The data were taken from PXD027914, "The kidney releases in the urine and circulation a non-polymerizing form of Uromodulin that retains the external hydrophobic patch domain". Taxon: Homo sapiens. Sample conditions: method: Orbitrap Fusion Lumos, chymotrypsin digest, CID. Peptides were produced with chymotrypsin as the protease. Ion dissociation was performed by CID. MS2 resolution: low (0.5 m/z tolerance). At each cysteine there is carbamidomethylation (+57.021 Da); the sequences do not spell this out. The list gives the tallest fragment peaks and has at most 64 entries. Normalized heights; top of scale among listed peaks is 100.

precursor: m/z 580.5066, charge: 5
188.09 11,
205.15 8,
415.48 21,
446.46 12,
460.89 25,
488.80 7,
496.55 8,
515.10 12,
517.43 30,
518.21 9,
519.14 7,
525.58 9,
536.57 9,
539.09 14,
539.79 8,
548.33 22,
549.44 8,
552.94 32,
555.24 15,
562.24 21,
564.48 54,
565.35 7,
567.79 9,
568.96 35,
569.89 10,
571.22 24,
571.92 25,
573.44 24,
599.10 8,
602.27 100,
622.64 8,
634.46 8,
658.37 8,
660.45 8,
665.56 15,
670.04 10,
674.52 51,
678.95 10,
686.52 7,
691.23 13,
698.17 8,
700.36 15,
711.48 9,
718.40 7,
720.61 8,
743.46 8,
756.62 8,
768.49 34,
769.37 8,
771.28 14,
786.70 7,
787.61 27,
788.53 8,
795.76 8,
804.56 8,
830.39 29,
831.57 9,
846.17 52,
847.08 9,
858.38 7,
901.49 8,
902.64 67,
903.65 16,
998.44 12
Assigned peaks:
205.15: y1 +W
743.46: y6
830.39: y7 +S
901.49: y8 +A
998.44: y9 +P
548.33: y10(2+) +P
599.10: y16(3+)
660.45: y18(3+) +LA
460.89: b8(2+)
517.43: b9(2+) +L
552.94: b10(2+) +A
496.55: b13(3+) +PER
846.17: b15(2+) +GF
564.48: b15(3+)
902.64: b16(2+) +L
602.27: b16(3+)
573.44: b5-18
634.46: a6 or b17(3+)
831.57: y7 iso1
Rank 1: HIRAIAEELAPERGFLPPASEKHGSW, probability 99%
Formula: C131H200N38O37
Calculated mass: 2897.4937 Da
Precursor mass error: +1.0 ppm
Intensity explained: 46%
Backbone bonds with an ion: 11 of 25
Neutral mass: 2897.497 Da